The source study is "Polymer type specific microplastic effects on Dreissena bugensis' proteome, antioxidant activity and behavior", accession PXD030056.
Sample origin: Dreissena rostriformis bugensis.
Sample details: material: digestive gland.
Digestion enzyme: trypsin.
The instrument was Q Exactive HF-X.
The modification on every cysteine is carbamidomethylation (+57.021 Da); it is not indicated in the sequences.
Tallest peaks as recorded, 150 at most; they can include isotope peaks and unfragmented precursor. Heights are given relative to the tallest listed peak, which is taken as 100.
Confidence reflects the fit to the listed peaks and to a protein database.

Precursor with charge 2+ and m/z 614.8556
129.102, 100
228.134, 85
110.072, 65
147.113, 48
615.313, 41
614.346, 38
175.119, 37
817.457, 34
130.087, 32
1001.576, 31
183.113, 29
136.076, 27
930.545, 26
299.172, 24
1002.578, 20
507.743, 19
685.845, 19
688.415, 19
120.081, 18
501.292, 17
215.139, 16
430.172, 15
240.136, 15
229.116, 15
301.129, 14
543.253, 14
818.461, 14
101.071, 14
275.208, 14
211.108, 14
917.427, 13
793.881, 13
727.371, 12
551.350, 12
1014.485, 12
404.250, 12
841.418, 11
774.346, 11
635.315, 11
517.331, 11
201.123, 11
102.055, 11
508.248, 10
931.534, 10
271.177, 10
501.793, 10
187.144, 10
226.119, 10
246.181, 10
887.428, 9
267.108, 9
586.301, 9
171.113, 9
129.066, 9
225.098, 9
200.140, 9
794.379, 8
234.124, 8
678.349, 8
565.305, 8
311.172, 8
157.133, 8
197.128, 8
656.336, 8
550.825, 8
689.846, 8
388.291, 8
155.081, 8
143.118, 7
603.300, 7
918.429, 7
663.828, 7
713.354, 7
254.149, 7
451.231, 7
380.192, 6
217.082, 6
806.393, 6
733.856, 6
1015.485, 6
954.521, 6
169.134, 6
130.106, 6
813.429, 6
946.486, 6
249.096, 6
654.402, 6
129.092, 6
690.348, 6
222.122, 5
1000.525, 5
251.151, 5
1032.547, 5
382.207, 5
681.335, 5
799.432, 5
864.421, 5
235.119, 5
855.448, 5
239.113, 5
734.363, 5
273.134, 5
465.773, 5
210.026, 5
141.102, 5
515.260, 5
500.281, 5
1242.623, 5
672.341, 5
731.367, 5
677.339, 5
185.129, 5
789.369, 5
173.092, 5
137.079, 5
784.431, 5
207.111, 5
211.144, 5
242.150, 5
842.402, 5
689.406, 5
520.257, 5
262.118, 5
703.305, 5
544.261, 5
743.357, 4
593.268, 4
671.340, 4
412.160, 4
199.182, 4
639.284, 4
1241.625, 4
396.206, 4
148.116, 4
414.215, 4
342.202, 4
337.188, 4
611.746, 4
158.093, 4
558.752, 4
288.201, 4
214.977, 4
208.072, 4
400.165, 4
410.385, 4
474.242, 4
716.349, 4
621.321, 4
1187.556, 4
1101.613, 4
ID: GAVAIEHYLKK
Probability: 99%
Lower-ranked matches: n/a
Modified residues: none | Calculated mass: 1227.6976 Da | Precursor error: -0.7 ppm | Intensity explained: 45% | Stretches of unproven order: G1-A2
Interpreted peaks: y_1 147.113, y_2 275.208, y_3 388.291, y_4 551.350, y_5 688.415, y_6 817.457, y_7 930.545, y_7^2 465.773, y_8 1001.576, y_8^2 501.292, y_9^2 550.825, b_2 129.066, b_3 228.134, b_4 299.172, b_7 678.349, b_8 841.418, y_1-H2O 129.102, y_1-NH3 130.087, a_2 101.071, a_3 200.140, a_4 271.177, a_8 813.429, internal AVA 242.150, internal IEH 380.192, internal EHY-H2O 412.160, internal HYL 414.215, internal EHY 430.172, internal AIEH 451.231, internal IEHY 543.253, imm(E) 102.055, imm(H) 110.072, imm(Y) 136.076, y_1-H2O M+1 130.106, imm(Y) M+1 137.079, y_1 M+1 148.116, y_8^2 M+1 501.793, internal IEHY M+1 544.261, y_6 M+1 818.461, y_8 M+1 1002.578